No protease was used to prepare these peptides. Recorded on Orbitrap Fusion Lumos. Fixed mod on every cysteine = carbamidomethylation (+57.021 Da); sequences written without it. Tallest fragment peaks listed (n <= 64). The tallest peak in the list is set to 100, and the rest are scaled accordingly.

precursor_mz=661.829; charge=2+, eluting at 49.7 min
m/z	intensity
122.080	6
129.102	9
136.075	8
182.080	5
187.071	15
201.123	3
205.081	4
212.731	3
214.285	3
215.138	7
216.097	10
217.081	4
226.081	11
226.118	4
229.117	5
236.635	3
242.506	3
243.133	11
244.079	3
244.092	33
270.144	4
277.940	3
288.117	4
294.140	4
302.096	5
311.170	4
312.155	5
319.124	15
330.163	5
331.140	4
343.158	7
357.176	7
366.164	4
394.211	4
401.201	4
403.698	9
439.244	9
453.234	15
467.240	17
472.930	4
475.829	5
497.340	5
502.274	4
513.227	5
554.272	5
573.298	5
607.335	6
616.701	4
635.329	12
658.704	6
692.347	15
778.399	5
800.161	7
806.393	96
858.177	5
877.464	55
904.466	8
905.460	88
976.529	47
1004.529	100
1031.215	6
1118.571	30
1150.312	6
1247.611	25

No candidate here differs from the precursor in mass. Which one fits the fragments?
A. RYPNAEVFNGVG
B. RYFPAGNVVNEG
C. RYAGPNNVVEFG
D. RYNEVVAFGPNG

Answer B: RYFPAGNVVNEG. Looking at matched b and y ions, we get 1 for A, 12 for B, 2 for C and 1 for D.

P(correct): 99%
Fragment annotation:
| m/z | ion |
|---|---|
| 136.075 | imm. Y |
| 187.071 | y2-H2O |
| 205.081 | y2 |
| 216.097 | internal NE-CO |
| 226.081 | internal NE-H2O |
| 226.118 | internal PAG |
| 244.092 | internal NE |
| 302.096 | y3-NH3 |
| 319.124 | y3 |
| 343.158 | internal VNE |
| 403.698 | b7^2+ |
| 439.244 | a3 |
| 453.234 | b8^2+ |
| 467.240 | b3 |
| 607.335 | a5 |
| 635.329 | b5 |
| 692.347 | b6 |
| 778.399 | a7 |
| 806.393 | b7 |
| 877.464 | a8 |
| 905.460 | b8 |
| 976.529 | a9 |
| 1004.529 | b9 |
| 1118.571 | b10 |
| 1247.611 | b11 |